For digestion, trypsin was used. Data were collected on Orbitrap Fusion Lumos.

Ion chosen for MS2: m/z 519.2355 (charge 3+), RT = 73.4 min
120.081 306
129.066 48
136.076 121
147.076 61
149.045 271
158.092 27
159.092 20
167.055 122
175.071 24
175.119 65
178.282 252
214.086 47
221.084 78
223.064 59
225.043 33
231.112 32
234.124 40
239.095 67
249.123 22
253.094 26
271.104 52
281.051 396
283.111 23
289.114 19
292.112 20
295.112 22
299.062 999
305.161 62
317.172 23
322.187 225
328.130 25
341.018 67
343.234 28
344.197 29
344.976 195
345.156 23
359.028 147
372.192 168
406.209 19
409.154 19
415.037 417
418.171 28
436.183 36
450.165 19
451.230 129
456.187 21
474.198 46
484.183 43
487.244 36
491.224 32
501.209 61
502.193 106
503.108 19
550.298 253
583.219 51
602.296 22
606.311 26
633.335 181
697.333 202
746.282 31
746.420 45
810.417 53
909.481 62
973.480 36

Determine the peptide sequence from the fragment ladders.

The precursor ion (m/z 519.2355, charge 3+) has a neutral mass of 1554.685 Da.

We read the y series from the C-terminus, starting from water plus a proton (19.018):
y1 175.119: +156.101 = R
y2 322.187: +147.068 = F
y3 451.230: +129.043 = E
y4 550.298: +99.068 = V
y5 697.333: +147.035 = M(+15.99)
y6 810.417: +113.084 = L/I
y7 973.480: +163.063 = Y
The whole peptide (MH+) lies 582.21 above the last y ion, matching a stretch of undetermined residues

b ions read from the N-terminal end; the starting point is a proton (1.007):
b2 175.071: +174.064 = a mass that would fit S + S
b3 289.114: +114.043 = N
b4 436.183: +147.069 = F
b5 583.219: +147.036 = M(+15.99)
b6 746.282: +163.063 = Y

These singly charged ions give only part of the sequence: [gap 174.064]NFM[Oxidation]YLM[Oxidation]VEFR. Any L could be I.

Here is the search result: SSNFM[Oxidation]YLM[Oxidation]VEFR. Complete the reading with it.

174.064: SS, 174.064 by calculation
Total: 1554.685 Da calculated, 1554.685 Da from the precursor.

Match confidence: 0.99
Fragment annotation:
- 175.119: y(1) +R
- 322.187: y(2) +F
- 451.230: y(3) +E
- 550.298: y(4) +V
- 697.333: y(5) +M[Oxidation]
- 810.417: y(6) +L
- 973.480: y(7) +Y
- 487.244: y(7)(2+)
- 175.071: b(2) +SS
- 289.114: b(3) +N
- 436.183: b(4) +F
- 583.219: b(5) +M[Oxidation]
- 746.282: b(6) +Y
- 158.092: y(1)-NH3
- 305.161: y(2)-NH3
- 633.335: y(5)-CH4SO
- 746.420: y(6)-CH4SO
- 909.481: y(7)-CH4SO
- 271.104: b(3)-H2O
- 418.171: b(4)-H2O
- 147.076: a(2)
- 409.154: int NFM[Oxidation]
- 120.081: imm F
- 136.076: imm Y